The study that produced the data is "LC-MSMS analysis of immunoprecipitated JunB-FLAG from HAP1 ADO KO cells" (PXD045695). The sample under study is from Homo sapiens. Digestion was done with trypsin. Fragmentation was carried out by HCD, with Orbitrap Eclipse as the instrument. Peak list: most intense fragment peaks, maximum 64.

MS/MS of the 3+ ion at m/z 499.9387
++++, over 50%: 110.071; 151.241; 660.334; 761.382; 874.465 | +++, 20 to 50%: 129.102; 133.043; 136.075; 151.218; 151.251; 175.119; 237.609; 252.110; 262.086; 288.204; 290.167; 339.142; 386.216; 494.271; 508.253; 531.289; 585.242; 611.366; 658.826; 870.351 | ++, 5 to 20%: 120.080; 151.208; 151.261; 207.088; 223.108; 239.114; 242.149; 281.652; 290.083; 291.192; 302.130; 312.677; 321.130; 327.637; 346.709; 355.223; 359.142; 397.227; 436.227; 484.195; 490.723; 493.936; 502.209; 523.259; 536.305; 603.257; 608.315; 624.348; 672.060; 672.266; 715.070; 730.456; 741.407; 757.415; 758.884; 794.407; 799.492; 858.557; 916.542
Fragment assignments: y(1) +R 175.119 | y(2) +I 288.204 | y(4) +NE 531.289 | y(5) +E 660.334 | y(6) +T 761.382 | y(7) +L 874.465 | y(10)^2 +NVQ 608.315 | b(6) 624.348 | b(6)^2 312.677 | p-18^3 493.936 | p-17^3 494.271
Top hit: PGKNVQLTENEIR, 99%
Formula: C63H108N20O22
Theoretical neutral mass: 1496.7947 Da
Mass error: -0.3 ppm
Bonds covered: 7 of 12
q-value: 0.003
Protein: Serine/threonine-protein phosphatase PP1-alpha catalytic subunit (PPP1CA, P62136)
Taxon: Homo sapiens